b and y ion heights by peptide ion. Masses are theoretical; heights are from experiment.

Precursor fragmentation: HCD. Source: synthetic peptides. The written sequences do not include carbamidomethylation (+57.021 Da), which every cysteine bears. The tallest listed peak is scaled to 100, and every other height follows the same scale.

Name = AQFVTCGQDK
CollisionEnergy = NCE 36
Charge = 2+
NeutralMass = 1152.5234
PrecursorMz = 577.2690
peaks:
(147.113 : 5) [y_1]
(200.103 : 100) [b_2]
(262.140 : 12) [y_2]
(347.171 : 21) [b_3]
(354.653 : 2) [y_6++]
(390.198 : 5) [y_3]
(447.220 : 33) [y_4]
(607.250 : 34) [y_5]
(708.298 : 79) [y_6]
(807.367 : 37) [y_7]
(954.435 : 62) [y_8]
END

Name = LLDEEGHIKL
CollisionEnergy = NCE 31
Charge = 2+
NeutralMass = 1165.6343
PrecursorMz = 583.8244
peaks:
(132.102 : 5) [y_1]
(227.175 : 21) [b_2]
(260.197 : 15) [y_2]
(342.202 : 6) [b_3]
(373.281 : 8) [y_3]
(527.282 : 11) [y_9++]
(567.361 : 7) [y_5]
(696.404 : 7) [y_6]
(794.368 : 17) [b_7]
(825.446 : 19) [y_7]
(940.473 : 100) [y_8]
(1053.557 : 25) [y_9]
END

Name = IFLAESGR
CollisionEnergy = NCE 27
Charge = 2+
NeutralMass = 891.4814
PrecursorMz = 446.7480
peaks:
(261.160 : 39) [b_2]
(316.672 : 3) [y_6++]
(319.172 : 7) [y_3]
(374.244 : 5) [b_3]
(390.206 : 2) [y_7++]
(448.215 : 14) [y_4]
(519.252 : 45) [y_5]
(632.336 : 100) [y_6]
(779.405 : 25) [y_7]
END

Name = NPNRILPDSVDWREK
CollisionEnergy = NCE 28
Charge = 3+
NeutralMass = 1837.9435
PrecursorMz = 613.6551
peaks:
(147.113 : 50) [y_1]
(241.627 : 11) [b_4++]
(298.169 : 28) [b_5++]
(309.672 : 39) [y_4++]
(354.711 : 39) [b_6++]
(367.185 : 11) [y_5++]
(403.238 : 6) [b_7++]
(416.719 : 11) [y_6++]
(460.235 : 67) [y_7++]
(482.247 : 22) [b_4]
(504.267 : 17) [b_9++]
(566.275 : 100) [y_9++]
(595.331 : 61) [b_5]
(618.336 : 56) [y_4]
(622.817 : 11) [y_10++]
(708.415 : 89) [b_6]
(733.363 : 89) [y_5]
(782.405 : 6) [b_13++]
(814.431 : 17) [y_13++]
(832.431 : 22) [y_6]
(846.926 : 22) [b_14++]
(862.958 : 17) [y_14++]
(919.463 : 22) [y_7]
(920.495 : 33) [b_8]
(1007.527 : 17) [b_9]
(1034.490 : 17) [y_8]
(1131.543 : 56) [y_9]
(1221.622 : 11) [b_11]
END

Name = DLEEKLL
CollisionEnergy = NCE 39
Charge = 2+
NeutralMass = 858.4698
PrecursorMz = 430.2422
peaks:
(132.102 : 76) [y_1]
(229.118 : 97) [b_2]
(245.186 : 43) [y_2]
(358.161 : 22) [b_3]
(373.281 : 100) [y_3]
(487.203 : 5) [b_4]
(502.324 : 32) [y_4]
(631.366 : 25) [y_5]
(728.383 : 10) [b_6]
END

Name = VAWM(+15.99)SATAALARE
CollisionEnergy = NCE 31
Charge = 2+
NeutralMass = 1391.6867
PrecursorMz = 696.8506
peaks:
(171.113 : 11) [b_2]
(357.192 : 24) [b_3]
(375.199 : 12) [y_3]
(504.228 : 16) [b_4]
(518.758 : 4) [y_10++]
(559.320 : 21) [y_5]
(591.260 : 3) [b_5]
(611.798 : 35) [y_11++]
(630.357 : 26) [y_6]
(662.297 : 2) [b_6]
(731.405 : 50) [y_7]
(802.442 : 31) [y_8]
(834.381 : 1) [b_8]
(889.474 : 100) [y_9]
(1018.503 : 3) [b_10]
(1036.509 : 39) [y_10]
(1222.589 : 9) [y_11]
(1293.626 : 4) [y_12]
END

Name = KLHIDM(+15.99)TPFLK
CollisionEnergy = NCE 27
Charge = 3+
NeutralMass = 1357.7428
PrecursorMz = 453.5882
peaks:
(147.113 : 41) [y_1]
(242.186 : 7) [b_2]
(246.668 : 2) [b_4++]
(252.663 : 23) [y_4++]
(260.197 : 22) [y_2]
(303.186 : 2) [y_5++]
(304.182 : 26) [b_5++]
(376.704 : 2) [y_6++]
(377.699 : 10) [b_6++]
(379.245 : 27) [b_3]
(407.265 : 13) [y_3]
(428.223 : 14) [b_7++]
(434.218 : 5) [y_7++]
(476.750 : 9) [b_8++]
(490.760 : 7) [y_8++]
(492.329 : 7) [b_4]
(504.318 : 100) [y_4]
(550.284 : 16) [b_9++]
(559.289 : 12) [y_9++]
(605.366 : 23) [y_5]
(606.826 : 10) [b_10++]
(615.831 : 20) [y_10++]
(752.401 : 17) [y_6]
(754.392 : 5) [b_6]
(855.439 : 8) [b_7]
(867.428 : 16) [y_7]
(980.512 : 5) [y_8]
(1099.560 : 7) [b_9]
END

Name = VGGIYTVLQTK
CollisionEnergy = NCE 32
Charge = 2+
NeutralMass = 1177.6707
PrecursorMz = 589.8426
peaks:
(147.113 : 3) [y_1]
(157.097 : 21) [b_2]
(214.119 : 52) [b_3]
(248.160 : 14) [y_2]
(327.203 : 11) [b_4]
(376.219 : 17) [y_3]
(426.745 : 3) [y_7++]
(489.303 : 30) [y_4]
(588.372 : 21) [y_5]
(591.314 : 2) [b_6]
(689.419 : 50) [y_6]
(852.483 : 100) [y_7]
(965.567 : 6) [y_8]
(1022.588 : 14) [y_9]
(1079.609 : 36) [y_10]
END

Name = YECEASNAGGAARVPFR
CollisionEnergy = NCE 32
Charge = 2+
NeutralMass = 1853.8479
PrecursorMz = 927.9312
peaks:
(175.119 : 83) [y_1]
(293.113 : 33) [b_2]
(322.187 : 5) [y_2]
(419.240 : 86) [y_3]
(453.144 : 34) [b_3]
(465.767 : 4) [y_9++]
(501.286 : 11) [y_10++]
(518.309 : 33) [y_4]
(558.307 : 10) [y_11++]
(582.186 : 15) [b_4]
(601.823 : 15) [y_12++]
(637.342 : 69) [y_13++]
(653.224 : 11) [b_5]
(701.863 : 15) [y_14++]
(740.256 : 3) [b_6]
(781.878 : 100) [y_15++]
(846.400 : 13) [y_16++]
(925.336 : 10) [b_8]
(930.527 : 10) [y_9]
(1001.564 : 7) [y_10]
(1115.607 : 6) [y_11]
(1202.639 : 6) [y_12]
(1273.676 : 6) [y_13]
(1337.554 : 18) [b_13]
(1436.622 : 16) [b_14]
(1680.744 : 11) [b_16]
END